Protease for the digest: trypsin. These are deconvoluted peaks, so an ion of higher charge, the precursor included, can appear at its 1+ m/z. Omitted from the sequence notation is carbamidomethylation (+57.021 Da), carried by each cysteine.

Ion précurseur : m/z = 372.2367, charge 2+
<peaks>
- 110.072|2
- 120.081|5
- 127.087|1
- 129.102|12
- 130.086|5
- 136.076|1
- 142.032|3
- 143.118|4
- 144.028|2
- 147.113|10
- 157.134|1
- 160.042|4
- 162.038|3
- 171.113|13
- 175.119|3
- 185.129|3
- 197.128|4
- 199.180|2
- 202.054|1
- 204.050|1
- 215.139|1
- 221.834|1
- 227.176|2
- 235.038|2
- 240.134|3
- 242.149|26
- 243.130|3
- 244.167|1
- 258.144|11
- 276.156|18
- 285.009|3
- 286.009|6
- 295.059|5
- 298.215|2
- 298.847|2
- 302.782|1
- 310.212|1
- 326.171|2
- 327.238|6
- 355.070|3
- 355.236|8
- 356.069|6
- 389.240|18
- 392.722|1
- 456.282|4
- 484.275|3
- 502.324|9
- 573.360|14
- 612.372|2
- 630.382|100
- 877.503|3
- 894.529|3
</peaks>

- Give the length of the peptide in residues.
  The peptide has 7 residues.

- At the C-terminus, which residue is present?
  K = lysine.

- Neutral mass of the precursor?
  Multiplying (m/z − 1.00728) by 2 gives a neutral mass of 742.459 Da.

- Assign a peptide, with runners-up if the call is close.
  IGALLEK
How sure: fairly high
Not ruled out: LGAIIEK [very low]
The I/L forms fit the peaks equally well.

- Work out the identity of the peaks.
  630.38 → y6
242.15 → b3
389.24 → y3
276.16 → y2
573.36 → y5
171.11 → b2
129.10 → y1-H2O
258.14 → y2-H2O
147.11 → y1
502.32 → y4
355.24 → b4
327.24 → a4
130.09 → y1-NH3
143.12 → a2
185.13 → int. AL
298.22 → int. ALL
199.18 → int. LL-CO
227.18 → int. LL
612.37 → y6-H2O
157.13 → int. AL-CO